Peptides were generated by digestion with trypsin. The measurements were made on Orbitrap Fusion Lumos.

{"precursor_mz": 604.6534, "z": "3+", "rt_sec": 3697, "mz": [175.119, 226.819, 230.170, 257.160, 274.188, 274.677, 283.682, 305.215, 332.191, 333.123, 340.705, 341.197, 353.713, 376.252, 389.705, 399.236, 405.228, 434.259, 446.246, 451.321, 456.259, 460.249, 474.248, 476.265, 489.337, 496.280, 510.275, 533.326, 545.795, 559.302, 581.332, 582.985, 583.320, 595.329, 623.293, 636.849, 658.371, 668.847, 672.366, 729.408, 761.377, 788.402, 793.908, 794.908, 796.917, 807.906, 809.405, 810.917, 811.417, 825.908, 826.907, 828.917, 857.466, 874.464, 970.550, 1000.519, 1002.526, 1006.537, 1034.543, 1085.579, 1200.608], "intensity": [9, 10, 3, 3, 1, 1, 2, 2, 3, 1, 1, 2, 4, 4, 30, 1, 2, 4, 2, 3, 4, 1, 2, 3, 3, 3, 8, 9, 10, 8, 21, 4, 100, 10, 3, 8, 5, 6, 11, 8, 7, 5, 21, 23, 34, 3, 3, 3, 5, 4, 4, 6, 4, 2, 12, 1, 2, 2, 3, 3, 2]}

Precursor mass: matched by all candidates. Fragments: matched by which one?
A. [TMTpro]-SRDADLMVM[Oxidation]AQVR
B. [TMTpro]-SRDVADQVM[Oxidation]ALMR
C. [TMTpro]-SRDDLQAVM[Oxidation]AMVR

Answer C: [TMTpro]-SRDDLQAVM[Oxidation]AMVR.

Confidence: almost certain
Marked peaks:
175.12: y1
257.16: y2-17
274.19: y2
274.68: b2^2
305.22: whole tag
332.19: b3^2
389.71: b4^2
405.23: y3
446.25: b5^2
476.27: y4
510.28: b6^2
545.80: b7^2
559.30: y5-64
583.32: parent-64^3
595.33: b8^2
658.37: y6-64
668.85: b9^2
729.41: y7-64
761.38: b4-17
857.47: y8-64
874.46: b5-17
970.55: y9-64
1002.53: b6-17
1034.54: y9
1085.58: y10-64
1200.61: y11-64